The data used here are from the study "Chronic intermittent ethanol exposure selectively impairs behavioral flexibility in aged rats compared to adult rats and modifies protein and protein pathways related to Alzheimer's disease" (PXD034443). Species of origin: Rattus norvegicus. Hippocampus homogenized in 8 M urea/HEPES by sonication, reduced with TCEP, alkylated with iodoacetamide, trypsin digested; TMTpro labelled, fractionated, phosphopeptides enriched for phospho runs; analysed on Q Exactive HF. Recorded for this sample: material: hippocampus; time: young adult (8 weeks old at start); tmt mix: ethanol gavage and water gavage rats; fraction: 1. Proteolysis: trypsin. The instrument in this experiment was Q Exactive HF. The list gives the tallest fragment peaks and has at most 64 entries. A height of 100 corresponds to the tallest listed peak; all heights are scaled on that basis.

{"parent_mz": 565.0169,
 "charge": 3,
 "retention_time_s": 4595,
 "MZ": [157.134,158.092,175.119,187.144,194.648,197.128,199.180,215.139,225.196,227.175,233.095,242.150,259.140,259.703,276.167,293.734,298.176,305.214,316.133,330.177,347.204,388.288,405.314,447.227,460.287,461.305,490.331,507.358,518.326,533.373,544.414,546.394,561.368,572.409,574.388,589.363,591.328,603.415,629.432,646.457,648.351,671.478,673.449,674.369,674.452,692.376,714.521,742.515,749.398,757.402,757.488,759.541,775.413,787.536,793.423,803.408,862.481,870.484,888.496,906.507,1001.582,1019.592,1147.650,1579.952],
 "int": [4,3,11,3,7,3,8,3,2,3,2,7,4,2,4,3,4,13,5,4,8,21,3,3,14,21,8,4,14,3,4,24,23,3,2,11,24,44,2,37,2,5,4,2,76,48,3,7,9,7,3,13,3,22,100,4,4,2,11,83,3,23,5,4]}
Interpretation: LK(tmtpro)GAILTTMLATR, probability 99%
Modifications: a TMTpro tag on K2 | Precursor mass error: -0.2 ppm | Matched intensity: 80% | Cleavages seen: 12 of 12 | Neutral mass: 1692.029 Da
Peak identities:
158.09	y1-NH3
175.12	y1
187.14	LT-CO internal
197.13	LT-H2O internal
199.18	IL-CO internal
215.14	LT internal
227.18	IL internal
233.10	TM internal
242.15	GAI internal
259.14	y2-NH3
276.17	y2
305.21	tag ion
330.18	y3-NH3
347.20	y3
447.23	LTTM internal
460.29	y4
490.33	K(tmtpro)G internal
546.39	b2
561.37	K(tmtpro)GA internal
591.33	y5
603.42	b3
646.46	a4
674.37	y6-H2O
674.45	b4
692.38	y6
759.54	a5
775.41	y7-H2O
787.54	b5
793.42	y7
888.50	y8-H2O
906.51	y8
1001.58	y9-H2O
1019.59	y9
1147.65	y11
1579.95	y12